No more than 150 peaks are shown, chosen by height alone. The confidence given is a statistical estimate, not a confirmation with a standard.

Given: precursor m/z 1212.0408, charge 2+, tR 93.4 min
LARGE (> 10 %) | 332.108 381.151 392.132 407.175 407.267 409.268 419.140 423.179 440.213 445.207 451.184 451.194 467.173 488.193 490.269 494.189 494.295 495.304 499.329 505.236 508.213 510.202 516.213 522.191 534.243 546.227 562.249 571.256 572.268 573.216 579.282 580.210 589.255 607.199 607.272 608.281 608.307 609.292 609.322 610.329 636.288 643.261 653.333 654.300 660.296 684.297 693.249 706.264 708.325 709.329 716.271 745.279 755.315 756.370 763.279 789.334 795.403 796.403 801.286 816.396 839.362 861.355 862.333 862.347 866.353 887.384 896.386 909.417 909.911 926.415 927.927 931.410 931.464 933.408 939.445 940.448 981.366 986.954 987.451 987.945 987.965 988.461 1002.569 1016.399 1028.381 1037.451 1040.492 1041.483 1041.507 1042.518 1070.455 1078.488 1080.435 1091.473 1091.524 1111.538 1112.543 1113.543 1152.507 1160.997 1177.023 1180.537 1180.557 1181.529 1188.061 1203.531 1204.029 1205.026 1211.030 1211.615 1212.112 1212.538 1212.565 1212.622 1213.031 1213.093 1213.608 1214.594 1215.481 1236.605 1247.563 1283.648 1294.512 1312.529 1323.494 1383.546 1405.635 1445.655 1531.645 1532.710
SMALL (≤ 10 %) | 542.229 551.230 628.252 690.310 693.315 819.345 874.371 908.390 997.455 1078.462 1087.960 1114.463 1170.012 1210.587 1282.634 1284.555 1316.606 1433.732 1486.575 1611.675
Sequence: VSC(triox)LGVTDDGM(ox)AVATGSWDSFLK (confidence 0.85)
Modified residues: trioxidation on C3 and oxidation on M11
Theoretical neutral mass: 2422.0668 Da
Precursor mass error: +0.1 ppm
Share of listed intensity explained: 38%
Bonds covered: 11 of 22
Residues the ladder does not order: V1-L4, D8-V13, G16-S17, F21-K23
Identified fragments: 407.27 = y3; 494.30 = y4; 609.32 = y5; 795.40 = y6; 939.45 = y8; 1040.49 = y9; 1111.54 = y10; 986.95 = y19^2; 451.18 = b4; 508.21 = b5; 607.27 = b6; 708.33 = b7; 1312.53 = b13; 1383.55 = b14; 589.26 = b6-18; 690.31 = b7-18; 1294.51 = b13-18; 579.28 = a6; 1203.53 = parent-17^2; 332.11 = internal TDD; 608.28 = b6 13C; 796.40 = y6 13C; 940.45 = y8 13C; 987.45 = y19^2 13C; 987.95 = y19^2 13C2; 1112.54 = y10 13C; 1113.54 = y10 13C2; 1204.03 = parent-17^2 13C

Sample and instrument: Sample species: Homo sapiens. Sample conditions: material: cerebral cortex; clinical group: chronic traumatic encephalopathy; extract: sarkosyl-insoluble fraction. Proteins were proteolysed with trypsin. Instrument: timsTOF Pro.